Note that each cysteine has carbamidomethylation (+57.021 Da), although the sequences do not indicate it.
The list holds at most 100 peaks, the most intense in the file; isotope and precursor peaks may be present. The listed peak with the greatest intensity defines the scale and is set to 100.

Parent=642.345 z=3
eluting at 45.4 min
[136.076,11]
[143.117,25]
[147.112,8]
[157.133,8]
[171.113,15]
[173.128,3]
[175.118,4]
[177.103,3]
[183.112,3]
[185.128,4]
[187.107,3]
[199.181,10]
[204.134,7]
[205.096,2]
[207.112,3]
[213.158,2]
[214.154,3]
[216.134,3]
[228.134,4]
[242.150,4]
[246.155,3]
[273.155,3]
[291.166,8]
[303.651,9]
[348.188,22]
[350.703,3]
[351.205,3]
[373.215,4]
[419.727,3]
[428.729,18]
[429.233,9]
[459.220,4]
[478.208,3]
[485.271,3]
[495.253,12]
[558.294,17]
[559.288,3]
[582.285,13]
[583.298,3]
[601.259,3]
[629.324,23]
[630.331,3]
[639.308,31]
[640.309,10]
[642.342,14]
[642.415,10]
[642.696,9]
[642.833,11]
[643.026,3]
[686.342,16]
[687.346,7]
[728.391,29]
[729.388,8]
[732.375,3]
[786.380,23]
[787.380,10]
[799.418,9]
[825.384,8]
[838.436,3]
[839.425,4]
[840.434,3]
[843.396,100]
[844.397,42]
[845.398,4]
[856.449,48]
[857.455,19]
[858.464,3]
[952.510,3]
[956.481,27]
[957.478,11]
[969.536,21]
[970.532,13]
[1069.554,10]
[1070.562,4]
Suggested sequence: AVSKGDAVQLIGFGSFGSGK (firm)
Molecular formula: C86H137N23O27; Theoretical neutral mass: 1924.0054 Da; Matched intensity: 78%; Bonds covered: 14 of 19; From protein: Bacterial DNA-binding family protein (hupB, A0A081V8L5); Residues: 35-54; Measured neutral mass: 1924.013 Da
Marked peaks: 147.11 -> y1, 204.13 -> y2, 291.17 -> y3, 348.19 -> y4, 495.25 -> y5, 582.29 -> y6, 639.31 -> y7, 786.38 -> y8, 843.40 -> y9, 956.48 -> y10, 171.11 -> b2, 629.32 -> b7, 728.39 -> b8, 856.45 -> b9, 428.73 -> b9^2+, 969.54 -> b10, 485.27 -> b10^2+, 187.11 -> y2-NH3, 273.16 -> y3-H2O, 825.38 -> y9-H2O, 838.44 -> b9-H2O, 839.43 -> b9-NH3, 419.73 -> b9-H2O^2+, 952.51 -> b10-NH3, 143.12 -> a2, 642.34 -> prec^3+, 177.10 -> int. GF-CO, 205.10 -> int. GF, 214.15 -> int. QL-CO, 216.13 -> int. SK, 228.13 -> int. VQ, 242.15 -> int. QL, 429.23 -> b9^2+ M+1, 630.33 -> b7 M+1, 640.31 -> y7 M+1, 729.39 -> b8 M+1, 787.38 -> y8 M+1, 840.43 -> b9-NH3 M+1, 844.40 -> y9 M+1, 845.40 -> y9 M+2, 857.46 -> b9 M+1, 858.46 -> b9 M+2, 957.48 -> y10 M+1, 970.53 -> b10 M+1

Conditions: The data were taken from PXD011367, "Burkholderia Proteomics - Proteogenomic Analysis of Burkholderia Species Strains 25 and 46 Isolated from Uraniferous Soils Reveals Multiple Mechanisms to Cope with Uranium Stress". Species: Burkholderia sp. H5.7(2011). The digestion used trypsin. Note that the instrument was Q Exactive.